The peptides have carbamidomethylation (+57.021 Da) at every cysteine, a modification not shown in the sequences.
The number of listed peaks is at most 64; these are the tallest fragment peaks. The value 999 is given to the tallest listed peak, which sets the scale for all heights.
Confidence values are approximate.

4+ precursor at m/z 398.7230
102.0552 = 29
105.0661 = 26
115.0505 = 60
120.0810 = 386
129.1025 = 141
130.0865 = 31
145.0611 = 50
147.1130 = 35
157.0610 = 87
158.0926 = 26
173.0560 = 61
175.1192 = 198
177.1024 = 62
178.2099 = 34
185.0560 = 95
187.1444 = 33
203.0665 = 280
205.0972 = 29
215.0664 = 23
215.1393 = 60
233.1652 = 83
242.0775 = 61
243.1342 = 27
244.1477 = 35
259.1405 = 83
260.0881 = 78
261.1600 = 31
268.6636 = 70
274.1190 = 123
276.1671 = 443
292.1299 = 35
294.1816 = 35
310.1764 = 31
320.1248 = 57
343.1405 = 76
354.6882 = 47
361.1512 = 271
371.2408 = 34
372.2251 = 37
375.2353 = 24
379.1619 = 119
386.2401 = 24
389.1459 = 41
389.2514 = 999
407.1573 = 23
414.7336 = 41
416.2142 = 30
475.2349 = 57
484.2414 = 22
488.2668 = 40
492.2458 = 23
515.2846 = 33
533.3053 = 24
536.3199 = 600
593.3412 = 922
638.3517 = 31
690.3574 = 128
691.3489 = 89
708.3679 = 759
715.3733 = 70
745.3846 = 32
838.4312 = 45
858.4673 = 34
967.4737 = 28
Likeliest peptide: [+42.0106]-NKMILRSNGFLTR
Chance of being right: 0.99
Molecular formula: C69H118N22O19S
Precursor mass error: -2.2 ppm
Share of listed intensity explained: 58%
Bonds covered: 6 of 12
Fragment assignments: 120.0810 = imm. F; 157.0610 = b1; 158.0926 = y1-NH3; 175.1192 = y1; 177.1024 = int(GF-CO); 187.1444 = int(LT-CO); 205.0972 = int(GF); 215.1393 = int(LT); 233.1652 = int(FL-CO); 259.1405 = y2-NH3; 261.1600 = int(FL); 268.6636 = y4²⁺; 276.1671 = y2; 371.2408 = y3-H2O; 372.2251 = y3-NH3; 389.2514 = y3; 536.3199 = y4; 593.3412 = y5; 690.3574 = y6-NH3; 691.3489 = y6-NH3 M+1

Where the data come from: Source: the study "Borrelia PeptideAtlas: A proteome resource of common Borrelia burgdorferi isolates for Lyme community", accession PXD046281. Taxon: Borreliella burgdorferi. Sample conditions: run type: fraction series; strain: B31-5A4; extract: total proteome, high pH reversed-phase fractionation; fraction: fraction 10.